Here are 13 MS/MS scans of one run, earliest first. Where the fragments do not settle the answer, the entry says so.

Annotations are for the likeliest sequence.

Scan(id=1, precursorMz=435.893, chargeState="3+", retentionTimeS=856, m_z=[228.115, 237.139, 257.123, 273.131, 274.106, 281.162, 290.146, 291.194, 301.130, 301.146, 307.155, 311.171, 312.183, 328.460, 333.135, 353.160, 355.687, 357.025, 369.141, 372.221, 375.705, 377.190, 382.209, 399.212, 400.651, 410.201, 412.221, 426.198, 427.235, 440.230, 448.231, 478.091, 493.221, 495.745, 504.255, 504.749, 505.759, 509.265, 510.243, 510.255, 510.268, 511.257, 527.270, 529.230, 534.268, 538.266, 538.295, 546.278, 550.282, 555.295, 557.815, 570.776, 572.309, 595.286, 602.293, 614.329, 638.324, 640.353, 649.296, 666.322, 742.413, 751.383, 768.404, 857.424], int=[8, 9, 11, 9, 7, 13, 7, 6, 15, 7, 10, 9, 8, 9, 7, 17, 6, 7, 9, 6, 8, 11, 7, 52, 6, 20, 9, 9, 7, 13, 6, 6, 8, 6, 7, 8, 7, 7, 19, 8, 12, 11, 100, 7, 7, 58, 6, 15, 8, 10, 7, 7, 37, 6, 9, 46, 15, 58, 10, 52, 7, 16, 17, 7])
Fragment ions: 312.183 -> y2; 399.212 -> y3; 527.270 -> y4; 640.353 -> y5; 768.404 -> y6; 504.255 -> y8 2+; 410.201 -> b4; 538.266 -> b5; 666.322 -> b6; 509.265 -> y4-H2O; 510.243 -> y4-NH3; 751.383 -> y6-NH3; 375.705 -> y6-H2O 2+; 440.230 -> y7-NH3 2+; 495.745 -> y8-NH3 2+; 281.162 -> b3-H2O; 649.296 -> b6-NH3; 382.209 -> a4; 510.268 -> a5; 638.324 -> a6; 257.123 -> int. QQ; 353.160 -> int. QSH
First choice: QAVE(-h2o)QQIQSHR (probable, 85%); something else (outside chance, 15%)
Mods: dehydration on E4; Backbone bonds with an ion: 7 of 10; Residues whose order the peaks leave open: Q1-V3, H10-R11

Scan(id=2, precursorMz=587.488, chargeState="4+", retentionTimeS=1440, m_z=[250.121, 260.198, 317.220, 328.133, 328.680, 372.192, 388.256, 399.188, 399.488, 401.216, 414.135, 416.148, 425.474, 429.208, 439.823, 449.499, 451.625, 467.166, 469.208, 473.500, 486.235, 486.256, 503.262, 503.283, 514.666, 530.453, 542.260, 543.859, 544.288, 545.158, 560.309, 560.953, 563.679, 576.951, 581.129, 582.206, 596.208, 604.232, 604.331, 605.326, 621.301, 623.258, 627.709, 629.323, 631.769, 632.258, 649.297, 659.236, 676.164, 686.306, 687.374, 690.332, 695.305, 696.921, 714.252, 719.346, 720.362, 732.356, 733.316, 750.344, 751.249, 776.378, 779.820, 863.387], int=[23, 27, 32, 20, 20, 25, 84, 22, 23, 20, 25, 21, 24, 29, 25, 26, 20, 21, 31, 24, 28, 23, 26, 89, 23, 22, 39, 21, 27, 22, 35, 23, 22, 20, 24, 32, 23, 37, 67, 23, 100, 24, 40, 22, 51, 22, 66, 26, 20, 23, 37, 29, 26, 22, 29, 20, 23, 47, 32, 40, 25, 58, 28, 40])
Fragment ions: 260.198 -> y2; 317.220 -> y3; 388.256 -> y4; 503.283 -> y5; 604.331 -> y6; 719.346 -> y7; 776.378 -> y8; 659.236 -> y18 3+; 372.192 -> b3; 429.208 -> b4; 486.235 -> b5; 649.297 -> b6; 750.344 -> b7; 695.305 -> b12 2+; 486.256 -> y5-NH3; 469.208 -> b5-NH3; 632.258 -> b6-NH3; 733.316 -> b7-NH3; 863.387 -> b8-H2O; 401.216 -> a4; 621.301 -> a6
First choice: KDQGGYTMHQDQEGDTDAGLK + an iron(III) ion in place of three protons (+52.911 Da) (site open) (probable, 90%)

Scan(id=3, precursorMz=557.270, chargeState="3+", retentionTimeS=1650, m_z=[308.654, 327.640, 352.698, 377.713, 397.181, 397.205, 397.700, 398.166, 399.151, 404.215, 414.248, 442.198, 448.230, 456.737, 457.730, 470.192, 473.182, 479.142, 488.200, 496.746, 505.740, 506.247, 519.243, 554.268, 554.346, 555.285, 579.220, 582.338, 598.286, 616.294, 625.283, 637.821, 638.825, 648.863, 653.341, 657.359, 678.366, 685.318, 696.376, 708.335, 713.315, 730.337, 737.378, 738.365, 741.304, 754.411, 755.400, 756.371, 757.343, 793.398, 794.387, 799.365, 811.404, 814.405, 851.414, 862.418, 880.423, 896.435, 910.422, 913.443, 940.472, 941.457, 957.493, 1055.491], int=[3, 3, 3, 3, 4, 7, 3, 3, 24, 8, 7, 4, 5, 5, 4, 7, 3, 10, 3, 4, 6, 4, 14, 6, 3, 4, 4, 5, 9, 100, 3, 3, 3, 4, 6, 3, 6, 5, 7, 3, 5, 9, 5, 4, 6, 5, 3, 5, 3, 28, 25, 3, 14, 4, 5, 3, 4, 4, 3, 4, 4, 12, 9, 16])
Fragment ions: 404.215 -> y4; 519.243 -> y5; 616.294 -> y6; 308.654 -> y6 2+; 730.337 -> y7; 756.371 -> y14 2+; 414.248 -> b4; 582.338 -> b6; 696.376 -> b7; 793.398 -> b8; 397.205 -> b8 2+; 940.472 -> b9; 598.286 -> y6-H2O; 713.315 -> y7-NH3; 678.366 -> b7-H2O; 625.283 -> b12-NH3 2+; 554.346 -> a6; 398.166 -> int. NPDA; 399.151 -> int. PDAD; 470.192 -> int. PDADA; 473.182 -> int. ND(-h2o)FN
First choice: GTVRPAND(-h2o)FNPDADAK (probable, 85%); something else (outside chance, 15%)
Mods: dehydration on D8; Backbone bonds with an ion: 9 of 15; Residues whose order the peaks leave open: G1-T2, V3-R4, P5-A6, A13-K16

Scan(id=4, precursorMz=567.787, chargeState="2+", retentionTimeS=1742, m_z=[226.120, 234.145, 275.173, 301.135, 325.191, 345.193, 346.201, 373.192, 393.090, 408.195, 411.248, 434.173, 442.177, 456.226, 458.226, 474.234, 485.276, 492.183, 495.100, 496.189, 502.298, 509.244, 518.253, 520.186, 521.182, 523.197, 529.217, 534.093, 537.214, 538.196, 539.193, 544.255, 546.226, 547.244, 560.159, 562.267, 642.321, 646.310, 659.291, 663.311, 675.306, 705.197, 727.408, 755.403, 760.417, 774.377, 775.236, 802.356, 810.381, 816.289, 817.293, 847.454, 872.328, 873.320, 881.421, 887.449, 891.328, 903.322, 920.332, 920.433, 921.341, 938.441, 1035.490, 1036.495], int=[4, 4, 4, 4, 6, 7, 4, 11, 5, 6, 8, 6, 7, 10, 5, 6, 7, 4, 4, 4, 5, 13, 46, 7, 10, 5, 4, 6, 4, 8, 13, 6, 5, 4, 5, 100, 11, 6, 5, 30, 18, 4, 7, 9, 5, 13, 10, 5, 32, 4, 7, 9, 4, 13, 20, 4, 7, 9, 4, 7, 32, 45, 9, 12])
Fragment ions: 234.145 -> y2; 408.195 -> y3; 562.267 -> y5; 663.311 -> y6; 810.381 -> y7; 881.421 -> y8; 938.441 -> y9; 1035.490 -> y10; 518.253 -> y10 2+; 325.191 -> b4; 544.255 -> y5-H2O; 920.433 -> y9-H2O; 509.244 -> y10-H2O 2+; 226.120 -> int. PGA; 474.234 -> int. PGAFT; 1036.495 -> y10 13C
First choice: VPGAFTPGC(pam)SK (secure, 99%)
Mods: propionamide on C9; Backbone bonds with an ion: 8 of 10; Residues whose order the peaks leave open: P7-G8, S10-K11

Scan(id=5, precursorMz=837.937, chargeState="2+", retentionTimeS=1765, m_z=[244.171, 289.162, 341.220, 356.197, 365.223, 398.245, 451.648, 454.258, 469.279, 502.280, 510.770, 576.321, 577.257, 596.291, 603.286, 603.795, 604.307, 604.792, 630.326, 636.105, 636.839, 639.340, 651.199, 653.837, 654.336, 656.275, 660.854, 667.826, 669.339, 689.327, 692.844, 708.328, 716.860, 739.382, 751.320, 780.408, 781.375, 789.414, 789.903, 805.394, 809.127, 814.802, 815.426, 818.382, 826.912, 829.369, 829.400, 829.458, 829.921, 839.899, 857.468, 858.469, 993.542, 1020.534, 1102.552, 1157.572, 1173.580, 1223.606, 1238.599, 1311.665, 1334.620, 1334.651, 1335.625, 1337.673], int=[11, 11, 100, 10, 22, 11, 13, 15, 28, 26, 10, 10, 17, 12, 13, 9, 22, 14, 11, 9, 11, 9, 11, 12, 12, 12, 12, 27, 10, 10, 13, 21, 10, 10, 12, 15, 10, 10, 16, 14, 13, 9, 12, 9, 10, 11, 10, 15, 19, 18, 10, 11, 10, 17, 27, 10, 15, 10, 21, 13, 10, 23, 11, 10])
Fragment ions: 341.220 -> y3; 469.279 -> y4; 1102.552 -> y10; 1173.580 -> y11; 789.414 -> y15 2+; 365.223 -> b4; 502.280 -> b5; 630.326 -> b7; 857.468 -> b9; 1020.534 -> b10; 510.770 -> b10 2+; 603.795 -> b12 2+; 1334.651 -> b13; 667.826 -> b13 2+; 780.408 -> y15-H2O 2+; 356.197 -> int. AGQV
First choice: PPVAHAGQVYGEQPPK (secure, 99%)
Mods: none; Backbone bonds with an ion: 9 of 15; Residues whose order the peaks leave open: P2-A4, Q8-V9, G11-E12, P14-K16

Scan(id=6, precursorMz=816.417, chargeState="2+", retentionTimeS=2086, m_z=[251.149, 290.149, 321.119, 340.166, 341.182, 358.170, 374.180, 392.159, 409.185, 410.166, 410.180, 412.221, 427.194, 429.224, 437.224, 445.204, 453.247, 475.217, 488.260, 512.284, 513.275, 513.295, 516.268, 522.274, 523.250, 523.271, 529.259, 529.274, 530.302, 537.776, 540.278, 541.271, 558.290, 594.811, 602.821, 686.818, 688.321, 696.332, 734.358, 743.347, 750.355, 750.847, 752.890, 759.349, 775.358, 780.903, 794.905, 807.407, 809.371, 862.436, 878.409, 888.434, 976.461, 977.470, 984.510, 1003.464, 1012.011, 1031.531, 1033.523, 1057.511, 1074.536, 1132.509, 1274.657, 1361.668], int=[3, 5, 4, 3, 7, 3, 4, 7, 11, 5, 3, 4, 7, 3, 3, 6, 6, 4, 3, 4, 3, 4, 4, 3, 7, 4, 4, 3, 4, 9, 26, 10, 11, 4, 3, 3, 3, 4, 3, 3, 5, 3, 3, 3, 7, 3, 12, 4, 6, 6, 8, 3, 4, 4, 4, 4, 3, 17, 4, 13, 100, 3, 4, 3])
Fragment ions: 734.358 -> y5; 878.409 -> y7; 977.470 -> y8; 1074.536 -> y9; 537.776 -> y9 2+; 1274.657 -> y11; 1361.668 -> y12; 780.903 -> y14 2+; 358.170 -> b4; 445.204 -> b5; 558.290 -> b6; 1057.511 -> y9-NH3; 529.259 -> y9-NH3 2+; 340.166 -> b4-H2O; 427.194 -> b5-H2O; 540.278 -> b6-H2O; 541.271 -> b6-NH3; 807.407 -> parent-H2O 2+; 341.182 -> int. PVGS
First choice: AQASSIPVGSR(cit)C(pam)EVR (probable, 90%)
Mods: citrullination on R11 and propionamide on C12; Backbone bonds with an ion: 8 of 14; Residues whose order the peaks leave open: Q2-A3, G9-S10, R11-R15

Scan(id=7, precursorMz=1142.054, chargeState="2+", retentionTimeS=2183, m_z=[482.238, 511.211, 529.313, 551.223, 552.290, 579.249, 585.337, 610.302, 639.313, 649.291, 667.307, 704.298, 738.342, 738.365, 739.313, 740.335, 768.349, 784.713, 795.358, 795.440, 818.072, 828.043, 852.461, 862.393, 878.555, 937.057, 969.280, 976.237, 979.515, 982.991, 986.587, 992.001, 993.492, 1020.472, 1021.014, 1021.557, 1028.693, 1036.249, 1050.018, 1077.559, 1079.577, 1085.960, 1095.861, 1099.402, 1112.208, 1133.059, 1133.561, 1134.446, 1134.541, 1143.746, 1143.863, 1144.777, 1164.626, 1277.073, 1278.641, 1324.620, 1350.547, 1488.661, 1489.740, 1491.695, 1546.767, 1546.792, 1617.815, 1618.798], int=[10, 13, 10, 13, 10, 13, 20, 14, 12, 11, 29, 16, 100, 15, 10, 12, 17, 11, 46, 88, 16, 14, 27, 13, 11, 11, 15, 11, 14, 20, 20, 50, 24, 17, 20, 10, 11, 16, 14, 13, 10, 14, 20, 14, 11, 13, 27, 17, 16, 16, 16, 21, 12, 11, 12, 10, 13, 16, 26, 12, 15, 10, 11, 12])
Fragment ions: 585.337 -> y6; 795.440 -> y8; 852.461 -> y9; 1077.559 -> y12; 1278.641 -> y15; 992.001 -> y23 2+; 511.211 -> b6; 667.307 -> b8; 738.342 -> b9; 795.358 -> b10; 1488.661 -> b19; 982.991 -> y23-H2O 2+; 649.291 -> b8-H2O; 639.313 -> a8; 1133.059 -> parent-H2O 2+; 1133.561 -> parent-NH3 2+
First choice: GEGGPP(ox)GVAGPP(ox)GGSGPAGPP(ox)GPQGVK (outside chance, 30%); something else (favoured, 70%)

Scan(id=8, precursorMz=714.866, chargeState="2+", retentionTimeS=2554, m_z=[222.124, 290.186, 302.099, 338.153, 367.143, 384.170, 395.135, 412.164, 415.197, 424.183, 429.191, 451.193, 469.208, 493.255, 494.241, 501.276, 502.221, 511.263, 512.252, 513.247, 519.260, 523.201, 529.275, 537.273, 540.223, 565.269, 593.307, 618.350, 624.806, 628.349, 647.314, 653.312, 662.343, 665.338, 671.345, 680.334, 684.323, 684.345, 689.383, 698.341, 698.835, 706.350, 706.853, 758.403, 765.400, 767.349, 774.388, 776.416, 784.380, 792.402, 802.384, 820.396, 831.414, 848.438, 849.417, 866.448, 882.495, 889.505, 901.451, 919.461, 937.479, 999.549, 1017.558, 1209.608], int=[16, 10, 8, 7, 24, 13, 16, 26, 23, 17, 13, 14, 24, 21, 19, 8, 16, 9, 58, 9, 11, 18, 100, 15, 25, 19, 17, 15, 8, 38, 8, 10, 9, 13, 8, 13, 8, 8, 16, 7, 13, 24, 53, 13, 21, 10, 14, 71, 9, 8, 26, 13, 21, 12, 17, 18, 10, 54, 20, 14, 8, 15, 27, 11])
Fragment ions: 618.350 -> y5; 689.383 -> y6; 776.416 -> y7; 889.505 -> y8; 1017.558 -> y9; 412.164 -> b3; 540.223 -> b4; 653.312 -> b5; 758.403 -> y7-H2O; 999.549 -> y9-H2O; 395.135 -> b3-NH3; 523.201 -> b4-NH3; 384.170 -> a3; 706.350 -> parent-NH3 2+; 302.099 -> int. ADD
First choice: N(-nh3)QWQLSADDLKK (outside chance, 25%); NQ(-nh3)WQLSADDLKK (outside chance, 15%); something else (uncertain, 60%)
Positional isomers that this scan does not fully resolve.

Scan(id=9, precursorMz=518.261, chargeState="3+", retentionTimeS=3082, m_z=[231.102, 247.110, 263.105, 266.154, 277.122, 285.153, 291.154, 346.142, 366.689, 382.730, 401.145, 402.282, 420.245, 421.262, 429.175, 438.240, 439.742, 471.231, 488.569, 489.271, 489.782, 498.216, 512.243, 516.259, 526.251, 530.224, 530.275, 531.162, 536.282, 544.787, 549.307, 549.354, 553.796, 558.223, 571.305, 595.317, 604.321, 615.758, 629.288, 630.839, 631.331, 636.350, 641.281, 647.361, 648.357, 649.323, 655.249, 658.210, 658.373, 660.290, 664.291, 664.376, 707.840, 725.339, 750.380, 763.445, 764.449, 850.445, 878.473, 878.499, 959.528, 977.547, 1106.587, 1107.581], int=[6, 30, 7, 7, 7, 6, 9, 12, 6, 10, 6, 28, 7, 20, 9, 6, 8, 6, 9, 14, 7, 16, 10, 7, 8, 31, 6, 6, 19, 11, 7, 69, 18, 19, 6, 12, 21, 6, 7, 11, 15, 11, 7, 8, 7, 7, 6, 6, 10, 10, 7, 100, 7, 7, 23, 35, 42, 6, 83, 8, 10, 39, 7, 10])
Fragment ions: 402.282 -> y3; 549.354 -> y4; 664.376 -> y5; 763.445 -> y6; 878.473 -> y7; 439.742 -> y7 2+; 977.547 -> y8; 489.271 -> y8 2+; 1106.587 -> y9; 553.796 -> y9 2+; 595.317 -> y10 2+; 630.839 -> y11 2+; 647.361 -> y5-NH3; 959.528 -> y8-H2O; 544.787 -> y9-H2O 2+; 346.142 -> b3-H2O; 429.175 -> b4-H2O; 558.223 -> b5-H2O; 263.105 -> int. DF
First choice: EYAT(-h2o)EVDVDFVRK (favoured, 70%); E(-h2o)YATEVDVDFVRK (outside chance, 15%); something else (outside chance, 15%)
Positional isomers that this scan does not fully resolve.

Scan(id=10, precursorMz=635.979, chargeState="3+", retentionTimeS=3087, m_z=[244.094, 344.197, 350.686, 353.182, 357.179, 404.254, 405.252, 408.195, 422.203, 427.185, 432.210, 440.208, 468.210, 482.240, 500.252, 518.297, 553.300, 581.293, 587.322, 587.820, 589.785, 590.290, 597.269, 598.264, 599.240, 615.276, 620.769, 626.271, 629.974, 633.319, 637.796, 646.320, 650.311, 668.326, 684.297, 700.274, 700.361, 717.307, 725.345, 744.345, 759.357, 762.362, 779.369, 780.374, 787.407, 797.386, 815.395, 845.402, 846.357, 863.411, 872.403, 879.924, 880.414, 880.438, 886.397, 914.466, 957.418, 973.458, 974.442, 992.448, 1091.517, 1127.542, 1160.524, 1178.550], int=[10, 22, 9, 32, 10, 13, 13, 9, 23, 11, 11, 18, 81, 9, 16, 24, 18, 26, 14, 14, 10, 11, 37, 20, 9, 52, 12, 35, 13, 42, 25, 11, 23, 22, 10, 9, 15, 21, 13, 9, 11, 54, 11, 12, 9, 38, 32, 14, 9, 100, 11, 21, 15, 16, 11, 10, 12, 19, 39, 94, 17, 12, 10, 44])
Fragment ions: 404.254 -> y3; 518.297 -> y4; 633.319 -> y5; 762.362 -> y6; 863.411 -> y7; 432.210 -> y7 2+; 992.448 -> y8; 1091.517 -> y9; 1178.550 -> y10; 589.785 -> y10 2+; 646.320 -> y11 2+; 759.357 -> y13 2+; 879.924 -> y15 2+; 500.252 -> b4; 615.276 -> b5; 815.395 -> b7; 914.466 -> b8; 880.414 -> b15 2+; 744.345 -> y6-H2O; 845.402 -> y7-H2O; 974.442 -> y8-H2O; 1160.524 -> y10-H2O; 482.240 -> b4-H2O; 597.269 -> b5-H2O; 797.386 -> b7-H2O; 1127.542 -> b10-NH3; 629.974 -> parent-H2O 3+; 353.182 -> int. QIQ(-nh3); 427.185 -> int. Q(-nh3)DIS; 468.210 -> int. QIQ(-nh3)D; 590.290 -> y10 2+ 13C
First choice: FQIQ(-nh3)DISVETEDNKEK (uncertain, 60%); FQ(-nh3)IQDISVETEDNKEK (outside chance, 10%); something else (outside chance, 30%)
Positional isomers that this scan does not fully resolve.

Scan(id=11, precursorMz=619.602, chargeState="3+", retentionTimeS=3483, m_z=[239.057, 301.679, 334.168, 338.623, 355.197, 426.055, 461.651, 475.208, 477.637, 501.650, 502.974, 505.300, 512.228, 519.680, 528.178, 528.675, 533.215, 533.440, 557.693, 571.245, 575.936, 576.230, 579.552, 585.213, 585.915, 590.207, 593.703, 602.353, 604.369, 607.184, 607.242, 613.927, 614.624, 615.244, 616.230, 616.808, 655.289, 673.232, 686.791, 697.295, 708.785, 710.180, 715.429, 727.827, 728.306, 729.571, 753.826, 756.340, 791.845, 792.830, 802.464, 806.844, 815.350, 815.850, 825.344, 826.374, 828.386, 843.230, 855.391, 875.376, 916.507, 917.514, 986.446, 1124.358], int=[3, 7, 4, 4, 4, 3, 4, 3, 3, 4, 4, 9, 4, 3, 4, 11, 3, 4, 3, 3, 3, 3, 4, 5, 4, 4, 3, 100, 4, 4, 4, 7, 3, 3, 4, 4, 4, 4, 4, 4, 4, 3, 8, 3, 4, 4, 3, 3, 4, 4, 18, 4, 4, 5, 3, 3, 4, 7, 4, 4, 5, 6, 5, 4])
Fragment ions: 505.300 -> y5; 602.353 -> y6; 301.679 -> y6 2+; 715.429 -> y7; 802.464 -> y8; 916.507 -> y9; 727.827 -> y13 2+; 1124.358 -> b9-H2O; 613.927 -> parent-NH3 3+; 355.197 -> int. SLPG
First choice: DIC(pam)EEQVNSLPGSITK with an iron(III) ion in place of three protons (+52.911 Da); the site is not settled (uncertain, 40%); something else (uncertain, 60%)

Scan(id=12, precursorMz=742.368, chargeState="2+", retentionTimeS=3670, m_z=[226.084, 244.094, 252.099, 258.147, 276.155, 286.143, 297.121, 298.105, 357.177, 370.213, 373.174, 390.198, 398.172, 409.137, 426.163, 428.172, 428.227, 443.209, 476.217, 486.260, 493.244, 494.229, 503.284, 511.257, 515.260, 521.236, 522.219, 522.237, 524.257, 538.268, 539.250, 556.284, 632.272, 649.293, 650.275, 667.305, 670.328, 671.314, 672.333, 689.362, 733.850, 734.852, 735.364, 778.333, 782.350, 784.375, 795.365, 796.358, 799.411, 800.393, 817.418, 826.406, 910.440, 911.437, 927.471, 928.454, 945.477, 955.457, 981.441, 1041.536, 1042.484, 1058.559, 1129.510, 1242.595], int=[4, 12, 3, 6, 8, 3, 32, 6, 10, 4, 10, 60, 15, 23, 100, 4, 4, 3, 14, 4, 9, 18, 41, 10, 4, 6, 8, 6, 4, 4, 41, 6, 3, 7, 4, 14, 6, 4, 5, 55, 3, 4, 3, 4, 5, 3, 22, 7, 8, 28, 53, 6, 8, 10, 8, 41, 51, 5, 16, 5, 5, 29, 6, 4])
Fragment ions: 276.155 -> y2; 390.198 -> y3; 503.284 -> y4; 689.362 -> y5; 817.418 -> y6; 945.477 -> y7; 1058.559 -> y8; 297.121 -> b3; 426.163 -> b4; 539.250 -> b5; 667.305 -> b6; 795.365 -> b7; 981.441 -> b8; 258.147 -> y2-H2O; 373.174 -> y3-NH3; 486.260 -> y4-NH3; 672.333 -> y5-NH3; 799.411 -> y6-H2O; 800.393 -> y6-NH3; 927.471 -> y7-H2O; 928.454 -> y7-NH3; 1041.536 -> y8-NH3; 409.137 -> b4-NH3; 521.236 -> b5-H2O; 522.219 -> b5-NH3; 649.293 -> b6-H2O; 650.275 -> b6-NH3; 778.333 -> b7-NH3; 733.850 -> parent-NH3 2+; 226.084 -> int. NE-H2O; 244.094 -> int. NE; 357.177 -> int. NEL; 428.227 -> int. QWI; 556.284 -> int. LQQW
First choice: (pyro)-EANELQQWINEK (favoured, 75%); something else (outside chance, 25%)

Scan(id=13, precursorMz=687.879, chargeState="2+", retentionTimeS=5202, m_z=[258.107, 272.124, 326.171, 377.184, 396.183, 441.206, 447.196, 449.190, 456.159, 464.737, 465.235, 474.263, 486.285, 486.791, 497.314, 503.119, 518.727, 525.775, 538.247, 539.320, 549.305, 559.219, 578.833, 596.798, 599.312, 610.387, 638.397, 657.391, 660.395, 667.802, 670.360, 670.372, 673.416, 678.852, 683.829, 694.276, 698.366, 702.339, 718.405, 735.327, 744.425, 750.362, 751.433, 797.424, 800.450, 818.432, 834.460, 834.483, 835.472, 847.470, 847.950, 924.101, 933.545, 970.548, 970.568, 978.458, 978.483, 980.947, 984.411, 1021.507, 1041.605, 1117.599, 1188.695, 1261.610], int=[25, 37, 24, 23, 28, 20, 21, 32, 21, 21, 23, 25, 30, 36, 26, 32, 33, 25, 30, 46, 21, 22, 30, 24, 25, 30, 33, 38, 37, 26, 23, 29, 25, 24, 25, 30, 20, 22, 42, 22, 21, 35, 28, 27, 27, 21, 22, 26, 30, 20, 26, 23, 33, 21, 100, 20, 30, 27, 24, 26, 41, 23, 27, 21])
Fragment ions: 673.416 -> y5; 970.568 -> y8; 1041.605 -> y9; 1188.695 -> y10; 702.339 -> b7; 797.424 -> b8-H2O
First choice: ADFAPSLLQVWK (uncertain, 45%); something else (uncertain, 55%)

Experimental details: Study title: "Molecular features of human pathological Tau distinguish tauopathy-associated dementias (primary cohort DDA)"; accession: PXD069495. The sample comes from Homo sapiens. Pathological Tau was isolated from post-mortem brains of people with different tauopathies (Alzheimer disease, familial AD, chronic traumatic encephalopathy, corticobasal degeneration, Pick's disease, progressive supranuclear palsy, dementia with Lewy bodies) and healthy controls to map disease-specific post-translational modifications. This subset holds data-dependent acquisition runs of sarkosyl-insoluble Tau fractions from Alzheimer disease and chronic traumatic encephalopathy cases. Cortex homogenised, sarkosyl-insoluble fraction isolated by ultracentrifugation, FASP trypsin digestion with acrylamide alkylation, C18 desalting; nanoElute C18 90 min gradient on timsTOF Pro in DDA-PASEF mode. Sample details: material: cerebral cortex; clinical group: Alzheimer disease; extract: sarkosyl-insoluble fraction. Proteolytic enzyme: trypsin. Mass spectrometer used: timsTOF Pro.